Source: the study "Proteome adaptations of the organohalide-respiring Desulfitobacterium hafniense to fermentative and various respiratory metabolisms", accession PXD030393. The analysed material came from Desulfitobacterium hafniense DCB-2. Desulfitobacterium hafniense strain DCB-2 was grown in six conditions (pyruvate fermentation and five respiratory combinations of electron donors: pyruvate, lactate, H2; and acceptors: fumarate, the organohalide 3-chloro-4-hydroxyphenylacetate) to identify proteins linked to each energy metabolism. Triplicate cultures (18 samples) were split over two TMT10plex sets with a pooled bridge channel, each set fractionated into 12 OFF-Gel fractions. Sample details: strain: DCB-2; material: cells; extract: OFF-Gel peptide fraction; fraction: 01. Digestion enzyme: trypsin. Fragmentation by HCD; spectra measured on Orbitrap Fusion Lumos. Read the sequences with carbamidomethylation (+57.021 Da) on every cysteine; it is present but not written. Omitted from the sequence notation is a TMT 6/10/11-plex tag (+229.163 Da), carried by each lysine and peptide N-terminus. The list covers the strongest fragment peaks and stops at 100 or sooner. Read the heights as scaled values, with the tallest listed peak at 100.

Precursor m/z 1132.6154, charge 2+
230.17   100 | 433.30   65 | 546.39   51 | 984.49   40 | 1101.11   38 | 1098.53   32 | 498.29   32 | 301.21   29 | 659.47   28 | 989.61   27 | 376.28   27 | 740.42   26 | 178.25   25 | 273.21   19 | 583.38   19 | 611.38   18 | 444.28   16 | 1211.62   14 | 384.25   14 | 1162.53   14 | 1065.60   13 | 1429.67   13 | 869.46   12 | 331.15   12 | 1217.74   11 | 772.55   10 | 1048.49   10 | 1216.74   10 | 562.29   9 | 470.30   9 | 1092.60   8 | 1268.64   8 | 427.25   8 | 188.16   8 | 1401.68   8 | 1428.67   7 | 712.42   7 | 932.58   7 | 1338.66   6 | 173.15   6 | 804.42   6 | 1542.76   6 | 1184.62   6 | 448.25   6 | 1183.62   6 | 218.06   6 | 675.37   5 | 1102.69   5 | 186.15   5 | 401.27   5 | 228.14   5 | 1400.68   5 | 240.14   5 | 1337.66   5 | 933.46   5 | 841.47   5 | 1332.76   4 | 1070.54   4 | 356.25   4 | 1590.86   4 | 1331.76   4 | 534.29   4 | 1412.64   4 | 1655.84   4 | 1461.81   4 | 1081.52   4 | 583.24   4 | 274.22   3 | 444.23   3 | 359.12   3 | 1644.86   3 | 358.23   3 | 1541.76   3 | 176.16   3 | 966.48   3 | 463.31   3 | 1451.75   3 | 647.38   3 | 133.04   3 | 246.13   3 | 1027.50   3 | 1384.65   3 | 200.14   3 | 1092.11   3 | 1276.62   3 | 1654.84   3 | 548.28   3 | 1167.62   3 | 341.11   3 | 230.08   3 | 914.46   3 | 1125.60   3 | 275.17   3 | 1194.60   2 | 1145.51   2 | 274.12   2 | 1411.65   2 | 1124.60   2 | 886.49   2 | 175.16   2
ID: AM[Oxidation]NLEEDNIGCIILGK, probability 0.99
Molecular formula: C91[13C]8H168N22[15N]2O31S2 | Calculated mass: 2263.1958 Da | Explained intensity: 69% | Cleavages seen: 15 of 15 | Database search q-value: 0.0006 | Taxon: Desulfitobacterium hafniense | Measured neutral mass: 2263.216 Da | Cleavage: one end was not made by the enzyme | Order not shown by the fragments: none
What each peak is:
133.04,imm. C(cam)
230.17,whole tag
273.21,a1
301.21,b1
331.15,int IGC
341.11,int EDN-18
359.12,int EDN
376.28,y1
384.25,b2-64
433.30,y2
444.23,int IGCI
448.25,b2
498.29,b3-64
534.29,a3
546.39,y3
562.29,b3
611.38,b4-64
647.38,a4
659.47,y4
675.37,b4
740.42,b5-64
772.55,y5
804.42,b5
869.46,b6-64
932.58,y6
933.46,b6
984.49,b7-64
989.61,y7
1048.49,b7
1098.53,b8-64
1102.69,y8
1145.51,b8-17
1162.53,b8
1211.62,b9-64
1216.74,y9
1217.74,y9 isotope
1268.64,b10-64
1331.76,y10
1332.76,y10 isotope
1428.67,b11-64
1429.67,b11-64 isotope
1541.76,b12-64
1654.84,b13-64
1655.84,b13-64 isotope